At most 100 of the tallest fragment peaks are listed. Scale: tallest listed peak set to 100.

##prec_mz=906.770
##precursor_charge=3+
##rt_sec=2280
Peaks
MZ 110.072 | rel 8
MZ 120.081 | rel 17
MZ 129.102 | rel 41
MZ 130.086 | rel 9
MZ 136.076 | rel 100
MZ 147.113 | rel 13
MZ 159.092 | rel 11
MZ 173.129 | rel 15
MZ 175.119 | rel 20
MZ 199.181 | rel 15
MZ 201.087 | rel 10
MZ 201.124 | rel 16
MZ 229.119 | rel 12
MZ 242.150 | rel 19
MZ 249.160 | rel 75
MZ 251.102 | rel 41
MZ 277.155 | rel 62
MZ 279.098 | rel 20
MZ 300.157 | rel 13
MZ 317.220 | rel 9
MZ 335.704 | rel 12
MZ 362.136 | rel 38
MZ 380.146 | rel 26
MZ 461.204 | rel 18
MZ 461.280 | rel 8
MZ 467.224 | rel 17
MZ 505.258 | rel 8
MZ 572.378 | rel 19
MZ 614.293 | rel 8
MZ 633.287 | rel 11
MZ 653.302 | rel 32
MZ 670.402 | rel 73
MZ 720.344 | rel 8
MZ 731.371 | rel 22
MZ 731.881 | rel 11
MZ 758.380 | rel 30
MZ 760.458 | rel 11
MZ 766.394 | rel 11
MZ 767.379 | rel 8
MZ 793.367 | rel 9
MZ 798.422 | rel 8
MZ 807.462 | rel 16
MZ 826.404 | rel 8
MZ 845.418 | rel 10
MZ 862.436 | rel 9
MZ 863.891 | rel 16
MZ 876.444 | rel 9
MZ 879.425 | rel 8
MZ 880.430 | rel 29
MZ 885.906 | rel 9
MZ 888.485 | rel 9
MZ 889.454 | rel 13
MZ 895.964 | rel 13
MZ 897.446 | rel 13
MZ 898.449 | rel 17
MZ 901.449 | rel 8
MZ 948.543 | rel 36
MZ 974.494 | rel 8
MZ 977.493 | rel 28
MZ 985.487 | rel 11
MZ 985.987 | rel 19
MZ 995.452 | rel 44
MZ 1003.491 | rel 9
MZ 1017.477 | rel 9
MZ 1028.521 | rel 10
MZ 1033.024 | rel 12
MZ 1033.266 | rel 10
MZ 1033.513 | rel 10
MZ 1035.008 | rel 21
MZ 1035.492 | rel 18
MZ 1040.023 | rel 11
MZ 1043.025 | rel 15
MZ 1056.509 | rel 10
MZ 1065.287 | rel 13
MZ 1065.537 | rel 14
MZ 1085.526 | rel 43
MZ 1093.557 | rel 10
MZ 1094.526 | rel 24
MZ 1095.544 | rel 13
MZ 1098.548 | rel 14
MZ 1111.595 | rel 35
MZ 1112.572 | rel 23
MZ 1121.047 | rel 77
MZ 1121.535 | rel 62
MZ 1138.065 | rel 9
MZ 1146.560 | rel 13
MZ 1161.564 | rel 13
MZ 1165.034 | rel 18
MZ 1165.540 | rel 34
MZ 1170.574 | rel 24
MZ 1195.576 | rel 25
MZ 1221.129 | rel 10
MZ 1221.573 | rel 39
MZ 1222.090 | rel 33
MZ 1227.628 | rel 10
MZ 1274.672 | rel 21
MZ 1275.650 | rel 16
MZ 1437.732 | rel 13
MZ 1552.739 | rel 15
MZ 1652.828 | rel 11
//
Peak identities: 136.08 (imm. Y) | 995.45 (y7) | 653.30 (y4) | 880.43 (y6) | 1195.58 (y9) | 1094.53 (y8) | 175.12 (y1) | 467.22 (y3) | 300.16 (b3) | 766.39 (y5) | 159.09 (imm. W) | 1033.51 (b19(2+)) | 862.44 (b16(2+)) | 798.42 (b7) | 110.07 (imm. H) | 614.29 (b5)
Possible sequences:
  ADLQWLAHTNANSTTVDNLWYER | 99%
Elemental formula: C120H176N34O39 | Matched intensity: 18% | Backbone bonds with an ion: 11 of 22 | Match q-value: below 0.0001 | Protein's organism: Cellulophaga lytica | Measured neutral mass: 2717.288 Da

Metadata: The study covers Cellulophaga lytica and Pseudosulfitobacter pseudonitzschiae. Experimental condition: material: cells from agar colonies; medium: RMAR agar (1.2% agar). Proteins were digested with trypsin. The instrument was Orbitrap Exploris 480, and the fragmentation method was HCD.